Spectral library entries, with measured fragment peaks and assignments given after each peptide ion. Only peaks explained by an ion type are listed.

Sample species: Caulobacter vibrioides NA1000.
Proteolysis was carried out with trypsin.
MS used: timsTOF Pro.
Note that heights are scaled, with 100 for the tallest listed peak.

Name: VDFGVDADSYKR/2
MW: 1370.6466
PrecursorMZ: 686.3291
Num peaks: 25
304.164 3 int FGV
320.124 6 int DFG
370.186 4 y6^2
391.195 3 a4
401.185 10 b4-H2O
419.193 24 b4
477.236 4 y8^2
500.256 2 b5-H2O
505.746 19 y9^2
553.314 5 y4
570.267 5 y10-H2O^2
633.292 2 b6
636.789 9 y11^2
637.290 10 y11^2 isotope
668.341 17 y5
677.319 4 precursor-H2O^2
739.377 13 y6
819.341 3 b8
836.391 2 y7-H2O
854.403 48 y7
936.456 3 y8-NH3
953.481 13 y8
1010.492 31 y9
1157.555 75 y10
1371.656 100 precursor
Probability: 0.99

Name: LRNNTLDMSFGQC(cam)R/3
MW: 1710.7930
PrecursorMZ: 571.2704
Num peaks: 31
260.619 4 y4^2
335.152 3 y2
377.668 5 y6^2
414.224 5 b7^2
443.183 3 y7^2
463.209 12 y3
479.744 4 b8^2
498.278 11 b4
503.198 11 y4-NH3
514.253 4 b9-H2O^2
520.230 100 y4
523.253 4 b9^2
581.312 9 b5-H2O
599.328 28 b5
625.304 10 b11^2
650.278 5 y5-NH3
667.297 90 y5
684.419 11 a6
712.411 20 b6
736.318 8 y6-H2O
754.328 91 y6
809.434 4 b7-H2O
810.419 14 b7-NH3
827.435 77 b7
885.364 12 y7
958.470 15 b8
982.383 5 y8-H2O
1000.396 39 y8
1017.510 3 a9
1027.491 9 b9-H2O
1045.514 5 b9
Probability: 0.99

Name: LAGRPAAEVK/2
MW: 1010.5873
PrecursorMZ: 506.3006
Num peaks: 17
246.181 4 y2
369.177 1 int PAAE
383.715 1 b8^2
398.250 4 b4
566.341 2 b6
609.383 1 a7
614.346 4 y6
637.379 10 b7
738.424 17 a8
766.420 56 b8
810.443 2 y8-NH3
827.470 4 y8
837.492 12 a9
865.485 14 b9
880.483 3 y9-H2O
898.512 10 y9
1011.594 100 precursor
Probability: 0.99

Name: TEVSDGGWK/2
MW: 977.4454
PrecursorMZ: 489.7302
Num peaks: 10
203.100 5 a2
231.097 2 b2
390.214 3 y3
447.233 13 y4
562.267 7 y5
649.292 67 y6
730.345 3 y7-H2O
748.362 100 y7
859.396 5 y8-H2O
877.397 8 y8
Probability: 0.99

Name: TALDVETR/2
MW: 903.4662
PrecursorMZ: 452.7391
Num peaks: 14
259.139 1 y2-NH3
276.166 11 y2
300.153 8 int ALD
344.144 2 int DVE
383.190 1 b4-H2O
387.200 4 y3-H2O
405.206 16 y3
504.276 46 y4
601.295 6 y5-H2O
602.275 2 y5-NH3
619.303 86 y5
715.365 1 y6-NH3
732.388 100 y6
803.421 17 y7
Probability: 0.99